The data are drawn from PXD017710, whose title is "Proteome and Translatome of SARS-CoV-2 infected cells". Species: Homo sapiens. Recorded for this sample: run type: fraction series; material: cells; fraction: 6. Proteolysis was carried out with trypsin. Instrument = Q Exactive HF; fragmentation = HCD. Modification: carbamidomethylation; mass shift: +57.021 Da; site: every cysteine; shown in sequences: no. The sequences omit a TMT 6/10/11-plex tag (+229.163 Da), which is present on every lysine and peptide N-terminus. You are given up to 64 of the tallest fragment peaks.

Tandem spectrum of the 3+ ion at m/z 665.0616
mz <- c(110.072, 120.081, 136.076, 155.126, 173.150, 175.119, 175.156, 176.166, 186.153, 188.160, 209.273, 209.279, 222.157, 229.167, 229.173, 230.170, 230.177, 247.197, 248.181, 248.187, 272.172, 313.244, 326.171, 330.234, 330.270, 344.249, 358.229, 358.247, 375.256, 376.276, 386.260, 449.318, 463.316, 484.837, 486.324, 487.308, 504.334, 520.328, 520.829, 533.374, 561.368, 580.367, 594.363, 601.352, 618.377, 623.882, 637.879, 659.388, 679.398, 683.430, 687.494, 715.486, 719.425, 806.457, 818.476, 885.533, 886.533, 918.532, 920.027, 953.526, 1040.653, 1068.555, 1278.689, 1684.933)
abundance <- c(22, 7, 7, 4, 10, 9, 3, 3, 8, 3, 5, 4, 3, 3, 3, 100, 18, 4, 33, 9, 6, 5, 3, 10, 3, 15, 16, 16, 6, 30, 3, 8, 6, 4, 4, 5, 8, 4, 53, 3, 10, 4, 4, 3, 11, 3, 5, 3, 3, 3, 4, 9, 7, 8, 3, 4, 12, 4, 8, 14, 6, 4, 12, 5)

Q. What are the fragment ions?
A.
376.28: y1
504.33: y2
618.38: y3
719.43: y4
806.46: y5
953.53: y6
1068.56: y7
1278.69: y9
818.48: y10++
358.23: b1
715.49: b2
358.25: b2++
463.32: b4++
1040.65: b5
520.83: b5++
594.36: b6++
637.88: b7++
486.32: y2-H2O
487.31: y2-NH3
601.35: y3-NH3
679.40: b8-H2O++
330.23: a1
687.49: a2
659.39: precursor-NH3+++
326.17: int. PLD
683.43: int. KPLD
120.08: imm. F
230.17: cleaved tag

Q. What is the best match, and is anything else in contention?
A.
- QKPLDFSTNQK (99%)

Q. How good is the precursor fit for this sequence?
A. Against the calculated m/z of 665.0610, the error is +0.9 ppm.